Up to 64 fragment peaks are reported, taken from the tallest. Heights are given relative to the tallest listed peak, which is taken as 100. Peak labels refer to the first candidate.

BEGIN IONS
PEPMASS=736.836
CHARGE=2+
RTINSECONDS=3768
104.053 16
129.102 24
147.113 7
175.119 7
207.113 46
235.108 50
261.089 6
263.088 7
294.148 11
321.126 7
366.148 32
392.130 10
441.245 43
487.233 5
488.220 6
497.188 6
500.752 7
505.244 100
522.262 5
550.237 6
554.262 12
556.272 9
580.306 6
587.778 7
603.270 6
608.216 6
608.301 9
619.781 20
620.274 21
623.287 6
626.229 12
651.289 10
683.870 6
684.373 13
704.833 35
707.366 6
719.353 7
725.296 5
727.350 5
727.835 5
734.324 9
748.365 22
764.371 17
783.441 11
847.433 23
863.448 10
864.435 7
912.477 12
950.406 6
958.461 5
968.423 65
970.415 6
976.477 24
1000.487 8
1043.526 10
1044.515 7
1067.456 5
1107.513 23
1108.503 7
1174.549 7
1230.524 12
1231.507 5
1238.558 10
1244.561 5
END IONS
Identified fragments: y(1) +K = 147.113 | y(2) +M[Oxidation] = 294.148 | y(4) +PN = 505.244 | y(5) +D = 620.274 | y(6) +K = 748.365 | y(7) +V = 847.433 | y(8) +E = 976.477 | y(9) +M = 1107.513 | y(9)++ = 554.262 | y(10) +M = 1238.558 | y(10)++ = 619.781 | b(2) +SF = 235.108 | b(3) +M = 366.148 | b(4) +M = 497.188 | b(5) +E = 626.229 | b(6) +V = 725.296 | b(8) +KD = 968.423 | y(1)-H2O = 129.102 | y(4)-CH4SO = 441.245 | y(4)-H2O = 487.233 | y(4)-NH3 = 488.220 | y(5)-CH4SO = 556.272 | y(7)-CH4SO = 783.441 | y(8)-CH4SO = 912.477 | y(8)-H2O = 958.461 | y(9)-CH4SO++ = 522.262 | b(5)-H2O = 608.216 | b(8)-H2O = 950.406 | a(2) = 207.113 | precursor-CH4SO++ = 704.833 | internal ME = 261.089 | internal MM = 263.088 | internal MME = 392.130 | Imm-M = 104.053
Best match: SFMMEVKDPNM[Oxidation]K
Confidence: secure, 99%
Alternatives: none
Chemical formula: C62H101N15O20S3

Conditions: The analysed material came from Homo sapiens. Sample conditions: strain: HEK293T; material: cells. Cleavage enzyme: trypsin. Ion dissociation was performed by HCD.